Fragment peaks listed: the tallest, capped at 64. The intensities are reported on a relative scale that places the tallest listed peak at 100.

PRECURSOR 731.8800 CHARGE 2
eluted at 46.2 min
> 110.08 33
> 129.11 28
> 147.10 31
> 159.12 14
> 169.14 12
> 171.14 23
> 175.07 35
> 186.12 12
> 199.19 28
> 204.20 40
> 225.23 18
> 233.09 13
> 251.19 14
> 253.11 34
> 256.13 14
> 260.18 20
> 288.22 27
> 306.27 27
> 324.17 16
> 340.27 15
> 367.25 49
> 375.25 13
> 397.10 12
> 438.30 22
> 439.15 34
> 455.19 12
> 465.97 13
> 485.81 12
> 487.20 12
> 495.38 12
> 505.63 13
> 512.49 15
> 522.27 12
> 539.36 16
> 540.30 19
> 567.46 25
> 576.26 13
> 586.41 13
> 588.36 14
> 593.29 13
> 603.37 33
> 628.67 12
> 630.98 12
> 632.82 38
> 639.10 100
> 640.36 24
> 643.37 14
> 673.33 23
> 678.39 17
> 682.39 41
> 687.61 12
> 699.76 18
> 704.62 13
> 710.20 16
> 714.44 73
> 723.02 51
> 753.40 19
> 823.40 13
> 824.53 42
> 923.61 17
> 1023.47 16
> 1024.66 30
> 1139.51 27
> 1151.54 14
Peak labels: 147.10 [y_1 +K]; 204.20 [y_2 +G]; 367.25 [y_3 +Y]; 438.30 [y_4 +A]; 539.36 [y_5 +T]; 640.36 [y_6 +T]; 753.40 [y_7 +L]; 824.53 [y_8 +A]; 923.61 [y_9 +V]; 1024.66 [y_10 +T]; 1139.51 [y_11 +D]; 639.10 [y_12++ +H]; 682.39 [y_13++ +S]; 324.17 [b_3 +VSH]; 439.15 [b_4 +D]; 540.30 [b_5 +T]; 823.40 [b_8 +VAL]; 129.11 [y_1-H2O]; 186.12 [y_2-H2O]; 169.14 [b_2-H2O]; 306.27 [b_3-H2O]; 159.12 [a_2]; 522.27 [b_5-H2O or y_5-NH3]; 723.02 [parent-H2O++]; 110.08 [imm. H]
Sequence: VSHDTVALTTAYGK (0.99)
Molecular formula: C64H103N17O22
Precursor mass error: -0.6 ppm
Intensity explained: 49%
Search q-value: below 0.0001
Protein match: Putative DNA-directed RNA polymerase beta subunit 5 (SPN3US_0241, G5DEY4)
Order not shown by the fragments: none

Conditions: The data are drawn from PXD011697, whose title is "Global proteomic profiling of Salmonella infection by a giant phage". Origin (species): Salmonella phage SPN3US. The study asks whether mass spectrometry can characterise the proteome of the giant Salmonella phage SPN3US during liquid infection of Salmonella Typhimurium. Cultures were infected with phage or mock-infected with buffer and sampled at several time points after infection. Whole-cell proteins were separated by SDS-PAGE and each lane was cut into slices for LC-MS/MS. Sample details: material: cells; medium: M9CA medium with glucose. Cleavage enzyme: trypsin. MS instrument: Orbitrap Fusion Lumos. Fragment m/z values are accurate only to about 0.5.